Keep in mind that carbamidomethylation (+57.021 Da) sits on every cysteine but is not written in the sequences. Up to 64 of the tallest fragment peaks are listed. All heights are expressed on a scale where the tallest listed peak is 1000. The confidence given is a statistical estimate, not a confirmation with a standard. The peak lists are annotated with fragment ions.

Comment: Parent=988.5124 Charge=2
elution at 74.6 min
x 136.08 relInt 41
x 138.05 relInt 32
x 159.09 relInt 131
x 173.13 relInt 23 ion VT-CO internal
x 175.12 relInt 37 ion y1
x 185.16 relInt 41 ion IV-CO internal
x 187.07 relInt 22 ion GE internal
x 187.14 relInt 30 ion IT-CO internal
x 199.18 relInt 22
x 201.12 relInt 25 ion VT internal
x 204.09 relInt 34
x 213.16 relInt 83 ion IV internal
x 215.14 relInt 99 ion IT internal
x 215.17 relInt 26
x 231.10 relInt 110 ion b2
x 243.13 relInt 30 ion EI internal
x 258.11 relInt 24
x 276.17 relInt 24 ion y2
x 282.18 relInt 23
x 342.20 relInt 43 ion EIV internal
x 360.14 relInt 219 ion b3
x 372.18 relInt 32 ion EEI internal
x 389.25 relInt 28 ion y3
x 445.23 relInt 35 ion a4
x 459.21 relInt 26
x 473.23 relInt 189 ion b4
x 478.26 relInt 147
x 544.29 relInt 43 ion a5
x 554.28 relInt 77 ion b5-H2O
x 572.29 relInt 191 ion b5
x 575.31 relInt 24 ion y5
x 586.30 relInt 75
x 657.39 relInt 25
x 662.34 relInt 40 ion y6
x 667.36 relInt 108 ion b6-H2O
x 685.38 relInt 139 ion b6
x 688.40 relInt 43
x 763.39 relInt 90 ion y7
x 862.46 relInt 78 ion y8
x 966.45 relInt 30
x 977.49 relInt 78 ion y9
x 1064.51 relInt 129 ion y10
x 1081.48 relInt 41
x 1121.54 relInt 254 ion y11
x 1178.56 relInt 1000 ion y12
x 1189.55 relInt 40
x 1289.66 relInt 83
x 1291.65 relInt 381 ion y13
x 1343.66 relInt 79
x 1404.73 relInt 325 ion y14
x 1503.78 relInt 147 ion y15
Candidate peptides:
- TEEIVLLGGSDVTSGEITR	99%
Calculated mass: 1975.0110 Da
Explained intensity: 82%
Bonds covered: 16 of 18
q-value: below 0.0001

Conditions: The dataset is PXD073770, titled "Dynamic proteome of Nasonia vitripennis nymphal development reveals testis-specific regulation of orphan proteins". The sample is from Nasonia vitripennis. Digestion of the proteins employed trypsin. The mass spectrometer used for acquisition was Q Exactive HF.